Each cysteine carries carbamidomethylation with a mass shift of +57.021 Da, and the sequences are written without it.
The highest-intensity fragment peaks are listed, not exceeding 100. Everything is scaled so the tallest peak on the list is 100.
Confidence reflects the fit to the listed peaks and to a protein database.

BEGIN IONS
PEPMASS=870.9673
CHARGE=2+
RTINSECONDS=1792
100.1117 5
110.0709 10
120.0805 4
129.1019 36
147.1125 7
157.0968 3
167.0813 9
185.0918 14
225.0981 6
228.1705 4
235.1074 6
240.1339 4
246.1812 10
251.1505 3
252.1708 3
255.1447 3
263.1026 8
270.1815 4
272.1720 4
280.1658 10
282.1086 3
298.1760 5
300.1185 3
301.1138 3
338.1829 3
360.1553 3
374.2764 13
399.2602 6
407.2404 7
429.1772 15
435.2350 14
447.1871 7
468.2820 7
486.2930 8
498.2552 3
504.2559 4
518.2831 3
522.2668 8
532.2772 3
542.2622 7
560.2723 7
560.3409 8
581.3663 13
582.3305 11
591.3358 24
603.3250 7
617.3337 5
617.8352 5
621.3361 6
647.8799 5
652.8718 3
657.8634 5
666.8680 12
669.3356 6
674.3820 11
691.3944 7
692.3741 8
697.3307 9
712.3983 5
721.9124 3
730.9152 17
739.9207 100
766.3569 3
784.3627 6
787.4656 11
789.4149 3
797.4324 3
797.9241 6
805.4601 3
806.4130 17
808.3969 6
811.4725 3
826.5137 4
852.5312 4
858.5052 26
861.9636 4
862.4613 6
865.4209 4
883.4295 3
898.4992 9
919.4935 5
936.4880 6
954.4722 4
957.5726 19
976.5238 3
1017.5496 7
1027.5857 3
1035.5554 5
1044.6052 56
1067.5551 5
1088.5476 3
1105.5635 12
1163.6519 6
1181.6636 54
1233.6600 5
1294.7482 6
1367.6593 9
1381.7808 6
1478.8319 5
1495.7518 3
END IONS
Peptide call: FDPSIHSVALNGEKVK
Certainty: near certain
Chemical formula: C78H125N21O24
Monoisotopic mass: 1739.9206 Da
Precursor error: -0.3 ppm
Matched intensity: 76%
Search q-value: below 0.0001
Precursor neutral mass: 1739.920 Da
Explained peaks: y14^2 (739.92), y10 (1044.61), y11 (1181.66), y1-H2O (129.10), y8 (858.51), y11^2 (591.34), y9 (957.57), y14-H2O^2 (730.92), b4-H2O (429.18), int PS (185.09), int PSIH (435.24), y3 (374.28), y6 (674.38), y7 (787.47), y11-H2O^2 (582.33), int PSI-H2O (280.17), imm. H (110.07), y2 (246.18), int PS-H2O (167.08), b6 (697.33), b13 (1367.66), y5 (560.34), b2 (263.10), y4-NH3 (486.29), int PSIHS (522.27), b5 (560.27), b5-H2O (542.26), y1 (147.11), y13^2 (691.39), b4 (447.19), parent-NH3^2 (862.46), int HS (225.10), y12 (1294.75), a6 (669.34), a2 (235.11), y11-H2O (1163.65), y13 (1381.78), b7 (784.36), int PSIHSV (621.34), y12^2 (647.88), int PSI (298.18), b10 (1067.56), y14 (1478.83), b9 (954.47), imm. F (120.08), parent-H2O^2 (861.96), b8-H2O (865.42), y2-H2O (228.17), int DPS-H2O (282.11), b8 (883.43), a5 (532.28), int IH (251.15), b3 (360.16), y10-NH3 (1027.59), b7-H2O (766.36), int SIH (338.18), b14 (1495.75), int NGE (301.11), int PS-CO (157.10), y15^2 (797.43), int DPS (300.12)

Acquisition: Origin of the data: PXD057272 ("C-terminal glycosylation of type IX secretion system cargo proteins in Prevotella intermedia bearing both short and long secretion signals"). Sample from Prevotella intermedia ATCC 25611 = DSM 20706. Sample details: strain: ATCC 25611; medium: brain-heart infusion and tryptic soy broth with hemin, vitamin K and cysteine; time: 24 h growth. Digestion was done with trypsin. The instrument was Orbitrap Fusion Lumos.